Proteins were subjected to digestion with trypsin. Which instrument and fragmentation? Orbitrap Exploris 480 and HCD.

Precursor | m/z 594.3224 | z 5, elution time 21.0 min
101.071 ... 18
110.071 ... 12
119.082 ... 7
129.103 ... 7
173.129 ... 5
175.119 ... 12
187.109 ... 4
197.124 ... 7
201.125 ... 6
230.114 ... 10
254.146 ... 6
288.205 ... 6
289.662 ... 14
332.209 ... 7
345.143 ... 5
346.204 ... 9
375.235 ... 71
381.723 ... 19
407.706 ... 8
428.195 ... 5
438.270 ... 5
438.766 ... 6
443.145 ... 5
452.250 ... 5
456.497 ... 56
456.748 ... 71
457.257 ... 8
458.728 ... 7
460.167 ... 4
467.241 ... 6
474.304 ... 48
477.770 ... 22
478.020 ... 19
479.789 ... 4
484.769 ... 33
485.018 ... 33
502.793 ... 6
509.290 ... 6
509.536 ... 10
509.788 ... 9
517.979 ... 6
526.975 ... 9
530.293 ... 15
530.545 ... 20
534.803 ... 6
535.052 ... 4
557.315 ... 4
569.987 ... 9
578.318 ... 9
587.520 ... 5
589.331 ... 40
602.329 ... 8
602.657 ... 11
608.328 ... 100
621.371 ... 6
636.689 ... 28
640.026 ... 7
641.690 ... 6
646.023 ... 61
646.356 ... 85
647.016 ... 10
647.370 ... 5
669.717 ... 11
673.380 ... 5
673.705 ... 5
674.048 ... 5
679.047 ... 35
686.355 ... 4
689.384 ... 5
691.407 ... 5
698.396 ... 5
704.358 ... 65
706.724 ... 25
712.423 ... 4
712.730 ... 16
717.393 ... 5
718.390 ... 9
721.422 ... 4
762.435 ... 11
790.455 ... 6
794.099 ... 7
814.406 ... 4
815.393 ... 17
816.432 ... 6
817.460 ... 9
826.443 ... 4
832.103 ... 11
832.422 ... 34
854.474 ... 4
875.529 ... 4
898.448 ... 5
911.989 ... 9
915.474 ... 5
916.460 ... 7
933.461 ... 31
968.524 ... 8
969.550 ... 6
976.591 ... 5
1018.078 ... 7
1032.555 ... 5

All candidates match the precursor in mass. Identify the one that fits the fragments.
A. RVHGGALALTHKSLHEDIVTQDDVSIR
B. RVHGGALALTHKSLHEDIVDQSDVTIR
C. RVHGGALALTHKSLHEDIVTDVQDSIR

The answer is A. Match counts for b and y ions: 33 for A, 27 for B and 30 for C.

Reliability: 0.99
Annotation: 175.119 -> y1; 288.205 -> y2; 375.235 -> y3; 474.304 -> y4; 589.331 -> y5; 704.358 -> y6; 832.422 -> y7; 933.461 -> y8; 467.241 -> y8(2+); 197.124 -> b3(2+); 254.146 -> b5(2+); 578.318 -> b6; 289.662 -> b6(2+); 691.407 -> b7; 346.204 -> b7(2+); 762.435 -> b8; 381.723 -> b8(2+); 875.529 -> b9; 438.270 -> b9(2+); 557.315 -> b11(2+); 621.371 -> b12(2+); 721.422 -> b14(2+); 526.975 -> b15(3+); 854.474 -> b16(2+); 569.987 -> b16(3+); 911.989 -> b17(2+); 608.328 -> b17(3+); 968.524 -> b18(2+); 646.023 -> b18(3+); 1018.078 -> b19(2+); 679.047 -> b19(3+); 712.730 -> b20(3+); 832.103 -> b23(3+); 686.355 -> y6-H2O; 814.406 -> y7-H2O; 815.393 -> y7-NH3; 407.706 -> y7-H2O(2+); 458.728 -> y8-NH3(2+); 673.380 -> b7-H2O; 479.789 -> b10-H2O(2+); 712.423 -> b14-H2O(2+); 173.129 -> internal SL-CO; 187.109 -> internal VS; 201.125 -> internal SL; 230.114 -> internal TQ; 345.143 -> internal TQD; 460.167 -> internal TQDD; 101.071 -> Q immonium; 110.071 -> H immonium; 646.356 -> b18(3+) M+1